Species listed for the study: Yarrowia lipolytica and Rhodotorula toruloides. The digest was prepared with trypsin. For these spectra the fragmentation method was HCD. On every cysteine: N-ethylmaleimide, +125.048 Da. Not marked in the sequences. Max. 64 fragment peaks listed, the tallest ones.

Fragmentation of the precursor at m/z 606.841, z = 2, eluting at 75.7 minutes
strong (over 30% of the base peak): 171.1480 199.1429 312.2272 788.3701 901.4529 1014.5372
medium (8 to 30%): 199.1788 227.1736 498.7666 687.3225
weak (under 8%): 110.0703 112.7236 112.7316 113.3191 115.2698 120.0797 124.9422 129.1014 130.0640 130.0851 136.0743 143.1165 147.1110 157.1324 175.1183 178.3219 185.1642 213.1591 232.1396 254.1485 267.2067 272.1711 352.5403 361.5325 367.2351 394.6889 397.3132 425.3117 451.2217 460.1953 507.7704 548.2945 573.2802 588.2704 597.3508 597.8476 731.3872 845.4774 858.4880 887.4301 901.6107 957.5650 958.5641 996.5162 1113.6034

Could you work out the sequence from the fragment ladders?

Precursor record: m/z 606.841 | charge 2+ | neutral mass 1211.667 Da.

The y series goes from the C-terminus, and its starting value is water plus a proton (19.018):
y1 175.1183: +156.1005 = R
y2 232.1396: +57.0213 = G
y3 460.1953: +228.0557 = C(+125.05)
y4 573.2802: +113.0849 = L/I
y5 687.3225: +114.0423 = N
y6 788.3701: +101.0476 = T
y7 901.4529: +113.0828 = L/I
y8 1014.5372: +113.0843 = L/I
y9 1113.6034: +99.0662 = V
From the final y ion to the whole peptide (MH+): 99.07 = V

Start at 1.007 (a proton) and follow the b series from the N-terminus:
b2 199.1429: +198.1356 = possibly V + V
b3 312.2272: +113.0843 = L/I
b4 425.3117: +113.0845 = L/I

Matched peptide: VVLLTNLCGR. Calculated mass: 1211.670 Da. The steps do not tell L from I, so the letters chosen there are not shown by the ladders.

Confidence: 99%
Matched peaks: 171.15 -> a2+; 175.12 -> y1+; 185.16 -> VL-CO internal; 199.14 -> b2+; 199.18 -> LL-CO internal; 213.16 -> VL internal; 227.17 -> LL internal; 232.14 -> y2+; 312.23 -> b3+; 394.69 -> y6++; 397.31 -> a4+; 425.31 -> b4+; 460.20 -> y3+; 498.77 -> y8-H2O++; 507.77 -> y8++; 573.28 -> y4+; 687.32 -> y5+; 788.37 -> y6+; 901.45 -> y7+; 1014.54 -> y8+; 1113.60 -> y9+